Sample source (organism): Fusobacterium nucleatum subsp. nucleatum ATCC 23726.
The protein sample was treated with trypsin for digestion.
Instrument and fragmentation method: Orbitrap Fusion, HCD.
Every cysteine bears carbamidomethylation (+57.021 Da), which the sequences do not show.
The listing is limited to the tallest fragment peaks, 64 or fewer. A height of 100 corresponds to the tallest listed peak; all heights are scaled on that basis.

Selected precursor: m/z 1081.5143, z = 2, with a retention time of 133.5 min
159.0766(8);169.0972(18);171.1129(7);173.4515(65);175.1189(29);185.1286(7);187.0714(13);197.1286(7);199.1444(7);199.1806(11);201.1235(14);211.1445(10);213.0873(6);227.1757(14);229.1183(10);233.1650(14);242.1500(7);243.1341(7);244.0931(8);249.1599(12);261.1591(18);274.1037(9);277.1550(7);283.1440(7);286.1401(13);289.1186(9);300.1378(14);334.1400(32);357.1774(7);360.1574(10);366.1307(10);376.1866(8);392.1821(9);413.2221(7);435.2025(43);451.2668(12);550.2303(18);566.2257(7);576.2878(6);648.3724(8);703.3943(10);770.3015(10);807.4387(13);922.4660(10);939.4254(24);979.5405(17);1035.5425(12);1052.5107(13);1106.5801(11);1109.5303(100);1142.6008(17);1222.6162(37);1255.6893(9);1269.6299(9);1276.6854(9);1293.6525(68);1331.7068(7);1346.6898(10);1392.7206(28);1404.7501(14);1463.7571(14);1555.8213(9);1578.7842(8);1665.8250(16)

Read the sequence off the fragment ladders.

Converting the precursor at m/z 1081.5143 (2+) to neutral mass gives 2161.014 Da.

y ladder, read from the C-terminal end, beginning with water plus a proton (19.018):
y1 175.1189: +156.1011 = R
y3 435.2025: +260.0836 = a mass that would fit E + M
y4 550.2303: +115.0278 = D
y ion 939.4254: +389.1951 = a gap, not read here
y ion 1052.5107: +113.0853 = L/I
y ion 1109.5303: +57.0196 = G
y ion 1222.6162: +113.0859 = L/I
y ion 1293.6525: +71.0363 = A
y ion 1392.7206: +99.0681 = V
y ion 1463.7571: +71.0365 = A
y ion 1578.7842: +115.0271 = D
y ion 1665.8250: +87.0408 = S
From the final y ion to the full peptide (MH+): 496.20 = a gap, not read here

b ladder from the N-terminus, baseline proton = 1.007:
b ion 187.0714: +186.0641 = a mass that would fit W, or A + D, or E + G
b ion 334.1400: +147.0686 = F
b ion 770.3015: +436.1615 = a gap, not read here

Given the precursor mass, the b ion at 334.1400 and the y ion at 1665.8250 break bonds that are 163.06 apart: Y

So far the sequence reads [186.0641 Da]FYSDAVALGL[389.1951 Da]D[260.0836 Da]R, with masses in place of the unread parts. I and L are not distinguished.

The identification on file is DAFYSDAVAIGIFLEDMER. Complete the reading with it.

DA weighs 186.064, for the gap of 186.0641.
FLE weighs 389.195, for the gap of 389.1951.
ME weighs 260.083, for the gap of 260.0836.
Total: 2161.004 Da calculated, 2161.014 Da from the precursor.

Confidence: 0.99
Fragment assignments: {"1109.5303": "y9", "1293.6525": "y11", "435.2025": "y3", "1222.6162": "y10", "334.1400": "b3", "175.1189": "y1", "1392.7206": "y12", "939.4254": "y7", "550.2303": "y4", "261.1591": "int. IF", "1665.8250": "y15", "1463.7571": "y13", "233.1650": "int. IF-CO", "286.1401": "int. DAV", "187.0714": "b2", "1052.5107": "y8", "770.3015": "b7", "366.1307": "int. YSD", "274.1037": "int. SDA", "159.0766": "a2", "1578.7842": "y14", "566.2257": "b5-H2O", "171.1129": "int. AV", "357.1774": "int. DAVA", "185.1286": "int. AI", "242.1500": "int. AVA", "243.1341": "int. LE"}